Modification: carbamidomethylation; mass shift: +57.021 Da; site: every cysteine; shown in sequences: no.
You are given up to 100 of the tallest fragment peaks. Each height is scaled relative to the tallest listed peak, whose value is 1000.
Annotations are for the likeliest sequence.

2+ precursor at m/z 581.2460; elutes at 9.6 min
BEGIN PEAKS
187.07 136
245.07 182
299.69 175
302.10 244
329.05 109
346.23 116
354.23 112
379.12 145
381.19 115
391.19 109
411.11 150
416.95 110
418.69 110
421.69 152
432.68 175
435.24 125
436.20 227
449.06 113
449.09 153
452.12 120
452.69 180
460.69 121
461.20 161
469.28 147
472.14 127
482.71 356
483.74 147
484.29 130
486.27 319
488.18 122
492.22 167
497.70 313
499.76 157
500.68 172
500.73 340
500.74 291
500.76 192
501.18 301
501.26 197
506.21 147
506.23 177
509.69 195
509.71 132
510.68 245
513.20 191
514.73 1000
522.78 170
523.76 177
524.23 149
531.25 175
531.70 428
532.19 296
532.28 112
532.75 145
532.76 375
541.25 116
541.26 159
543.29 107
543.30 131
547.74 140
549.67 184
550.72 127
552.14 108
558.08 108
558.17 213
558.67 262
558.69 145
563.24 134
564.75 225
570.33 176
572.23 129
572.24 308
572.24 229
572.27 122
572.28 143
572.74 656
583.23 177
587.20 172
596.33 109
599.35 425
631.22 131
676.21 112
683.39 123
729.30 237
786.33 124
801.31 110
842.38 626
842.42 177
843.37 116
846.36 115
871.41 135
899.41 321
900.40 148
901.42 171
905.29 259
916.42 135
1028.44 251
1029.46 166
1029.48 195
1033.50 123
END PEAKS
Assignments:
514.73	b8++
572.74	precursor-NH3++
842.38	b6
599.35	b5
899.41	b7
486.27	b4
572.24	precursor-H2O++
905.29	y7
1028.44	b8
302.10	y3-H2O
245.07	y2-H2O
421.69	b6++
506.21	b8-NH3++
871.41	a7
676.21	y5
First choice: KKNDIY(ph)GED
Reliability: very strong
PTMs: phosphorylation on Y6
Elemental formula: C46H73N12O21P
Monoisotopic mass: 1160.4751 Da
Error: +2.0 ppm
Intensity explained: 26%
Backbone bonds with an ion: 6 of 8
Species: Homo sapiens
Measured neutral mass: 1160.477 Da

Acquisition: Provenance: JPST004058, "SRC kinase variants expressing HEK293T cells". Sampled organism(s): Homo sapiens. Conditions of this sample: strain: HEK293T; material: cell lysate; extract: TiO2 phosphopeptide enrichment. Digest: trypsin.